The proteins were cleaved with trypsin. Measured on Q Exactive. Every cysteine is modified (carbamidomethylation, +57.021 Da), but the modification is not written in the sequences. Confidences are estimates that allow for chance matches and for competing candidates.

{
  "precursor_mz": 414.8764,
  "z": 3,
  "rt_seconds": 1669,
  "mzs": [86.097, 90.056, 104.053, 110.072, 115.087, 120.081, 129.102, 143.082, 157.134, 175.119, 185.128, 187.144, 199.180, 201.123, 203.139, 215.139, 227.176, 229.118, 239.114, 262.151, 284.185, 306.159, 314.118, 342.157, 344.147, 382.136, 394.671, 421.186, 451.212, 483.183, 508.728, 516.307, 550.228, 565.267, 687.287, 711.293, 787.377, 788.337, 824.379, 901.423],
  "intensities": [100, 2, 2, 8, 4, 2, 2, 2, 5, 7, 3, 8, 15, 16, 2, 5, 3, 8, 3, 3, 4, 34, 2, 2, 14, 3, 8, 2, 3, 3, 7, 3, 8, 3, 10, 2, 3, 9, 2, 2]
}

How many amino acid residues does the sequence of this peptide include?
Peptide length = 10 residues.

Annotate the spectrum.
175.119: y1 +R; 306.159: y2 +M; 421.186: y3 +D; 550.228: y4 +E; 687.287: y5 +H; 344.147: y5²⁺; 788.337: y6 +T; 394.671: y6²⁺; 901.423: y7 +L; 451.212: y7²⁺; 508.728: y8²⁺ +D; 565.267: y9²⁺ +L; 227.176: b2 +IL; 199.180: a2; 187.144: int(LT-CO); 201.123: int(LD-CO); 215.139: int(LT); 229.118: int(LD); 239.114: int(TH); 382.136: int(HED); 483.183: int(THED); 86.097: L/I immonium; 104.053: M immonium; 110.072: H immonium

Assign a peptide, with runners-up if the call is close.
1) ILDLTHEDMR (near certain, 99%)

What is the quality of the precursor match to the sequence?
Theory gives m/z 414.8764; the error is then 0.0 ppm.

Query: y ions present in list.
y1, y2, y3, y4, y5, y6, y7, y8 and y9.

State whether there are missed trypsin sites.
Missed sites: 0.